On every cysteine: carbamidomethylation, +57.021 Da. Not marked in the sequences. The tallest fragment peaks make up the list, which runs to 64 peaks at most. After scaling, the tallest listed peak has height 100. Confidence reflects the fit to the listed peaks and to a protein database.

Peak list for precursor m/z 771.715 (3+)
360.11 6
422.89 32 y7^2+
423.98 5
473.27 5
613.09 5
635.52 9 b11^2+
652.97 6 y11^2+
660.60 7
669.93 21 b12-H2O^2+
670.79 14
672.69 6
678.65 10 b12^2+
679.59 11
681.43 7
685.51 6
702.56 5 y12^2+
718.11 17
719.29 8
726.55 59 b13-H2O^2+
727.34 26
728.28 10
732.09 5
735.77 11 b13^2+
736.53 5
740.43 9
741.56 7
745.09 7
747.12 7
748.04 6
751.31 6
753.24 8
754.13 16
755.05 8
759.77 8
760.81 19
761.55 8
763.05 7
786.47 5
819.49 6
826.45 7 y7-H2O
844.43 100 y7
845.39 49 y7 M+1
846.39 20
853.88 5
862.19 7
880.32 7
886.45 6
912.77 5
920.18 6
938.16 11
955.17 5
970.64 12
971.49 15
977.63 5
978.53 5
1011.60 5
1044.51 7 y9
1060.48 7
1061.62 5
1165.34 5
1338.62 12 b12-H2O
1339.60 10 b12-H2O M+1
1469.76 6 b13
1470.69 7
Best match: GM[Oxidation]YGIENEVFLSLPCILN[Deamidated]AR
Conf.: 0.25

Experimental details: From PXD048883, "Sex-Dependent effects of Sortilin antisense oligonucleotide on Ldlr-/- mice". The sample was taken from Mus musculus. Sample details: material: aortic arch; genotype: Ldlr knockout; medium: high-fat diet; time: 15 weeks of treatment; treatment: control antisense oligonucleotide (ASO-CT). Proteins were subjected to digestion with trypsin. Tandem mass spectra were obtained on Orbitrap Fusion Lumos by means of CID fragmentation. Fragment tolerance: 0.5 m/z.